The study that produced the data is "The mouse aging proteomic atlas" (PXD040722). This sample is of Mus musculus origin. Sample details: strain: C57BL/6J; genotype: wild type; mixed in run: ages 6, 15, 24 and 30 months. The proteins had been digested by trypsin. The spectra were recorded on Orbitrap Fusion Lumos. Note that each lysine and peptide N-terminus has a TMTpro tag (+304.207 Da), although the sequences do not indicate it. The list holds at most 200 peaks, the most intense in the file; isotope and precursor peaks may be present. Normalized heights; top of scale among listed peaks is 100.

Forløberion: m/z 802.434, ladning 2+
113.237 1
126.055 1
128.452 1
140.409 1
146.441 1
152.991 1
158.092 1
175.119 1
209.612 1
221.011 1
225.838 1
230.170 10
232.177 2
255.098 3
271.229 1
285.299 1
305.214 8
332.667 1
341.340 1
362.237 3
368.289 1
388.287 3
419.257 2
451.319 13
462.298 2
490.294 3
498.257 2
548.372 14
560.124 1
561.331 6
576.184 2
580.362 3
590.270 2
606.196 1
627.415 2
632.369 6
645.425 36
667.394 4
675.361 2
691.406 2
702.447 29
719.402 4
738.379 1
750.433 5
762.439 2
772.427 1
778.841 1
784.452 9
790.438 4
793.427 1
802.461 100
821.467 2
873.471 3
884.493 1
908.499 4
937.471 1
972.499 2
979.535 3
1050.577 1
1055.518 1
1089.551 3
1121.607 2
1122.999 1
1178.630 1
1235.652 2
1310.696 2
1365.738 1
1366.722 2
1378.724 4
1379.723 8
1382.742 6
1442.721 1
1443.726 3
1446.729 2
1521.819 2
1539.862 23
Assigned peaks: 451.319 y1, 580.362 y2, 667.394 y3, 972.499 y6, 362.237 b1, 419.257 b2, 490.294 b3, 561.331 b4, 632.369 b5, 719.402 b6, 790.438 b7, 937.471 b8, 750.433 y4-CH4SO, 821.467 y5-CH4SO, 908.499 y6-CH4SO, 979.535 y7-CH4SO, 1050.577 y8-CH4SO, 1121.607 y9-CH4SO, 1178.630 y10-CH4SO, 772.427 b7-H2O, 873.471 b8-CH4SO, 1089.551 b10-CH4SO, 462.298 a3, 691.406 a6, 762.439 a7, 793.427 precursor-H2O++, 305.214 cleaved tag
Ranked matches:
1. GGAAASAM[+15.9949]SEK: confident, 99%
Elemental formula: C54[13C]14H116N14[15N]4O23S
Monoisotopic mass: 1602.8533 Da
Protein: VPS35 endosomal protein-sorting factor-like (Vps35l, Q8BWQ6)
Position in protein: 147-157
Order not fixed by the main ion series: none